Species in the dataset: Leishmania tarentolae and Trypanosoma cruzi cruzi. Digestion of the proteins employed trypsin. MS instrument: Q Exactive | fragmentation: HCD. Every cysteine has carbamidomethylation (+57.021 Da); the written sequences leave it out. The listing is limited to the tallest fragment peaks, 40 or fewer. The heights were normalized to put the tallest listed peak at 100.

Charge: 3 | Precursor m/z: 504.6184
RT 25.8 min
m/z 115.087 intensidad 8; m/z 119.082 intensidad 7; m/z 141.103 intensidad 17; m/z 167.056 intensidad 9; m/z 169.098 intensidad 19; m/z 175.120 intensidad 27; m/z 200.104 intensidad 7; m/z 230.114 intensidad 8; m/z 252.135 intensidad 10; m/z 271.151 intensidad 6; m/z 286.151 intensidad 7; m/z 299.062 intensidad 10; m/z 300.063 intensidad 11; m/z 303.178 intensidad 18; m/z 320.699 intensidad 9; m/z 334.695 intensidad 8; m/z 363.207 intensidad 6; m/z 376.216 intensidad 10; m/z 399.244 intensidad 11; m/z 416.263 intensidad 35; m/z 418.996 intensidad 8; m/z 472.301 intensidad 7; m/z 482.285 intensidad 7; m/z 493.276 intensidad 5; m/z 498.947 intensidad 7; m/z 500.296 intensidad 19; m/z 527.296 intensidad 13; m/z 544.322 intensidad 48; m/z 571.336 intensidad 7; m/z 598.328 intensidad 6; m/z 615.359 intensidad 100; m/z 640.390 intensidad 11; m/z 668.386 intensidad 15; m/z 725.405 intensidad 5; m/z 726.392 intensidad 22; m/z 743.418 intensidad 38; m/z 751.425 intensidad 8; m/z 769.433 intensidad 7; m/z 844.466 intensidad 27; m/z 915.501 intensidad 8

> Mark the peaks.
615.359: y5
544.322: y4
743.418: y6
416.263: y3
844.466: y7
175.120: y1
726.392: y6-NH3
169.098: int PA
500.296: b4
303.178: y2
141.103: int PA-CO
668.386: b6
527.296: y4-NH3
399.244: b3
640.390: a6
376.216: b7-H2O++
915.501: y8
230.114: int TQ
334.695: b6++
751.425: b7-H2O
286.151: y2-NH3
200.104: int QA
498.947: precursor-NH3+++
472.301: a4
482.285: b4-H2O
769.433: b7
598.328: y5-NH3
271.151: b2

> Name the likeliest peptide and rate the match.
NRKTPATQAQLQR
Confidence in the match: high

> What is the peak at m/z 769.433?
Ion: b7. m/z: 769.433. Corresponds to the first 7 residues (NRKTPAT), charge 1+.

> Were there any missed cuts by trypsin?
Cleavage did not occur after R2 and K3; the total is 2.

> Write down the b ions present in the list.
b2, b3, b4, b6 and b7.

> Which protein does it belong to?
Pentacotripeptide-repeat region of PRORP domain-containing protein (LtaPh_2017200, A0A640KET7, Leishmania tarentolae), residues 977 to 989.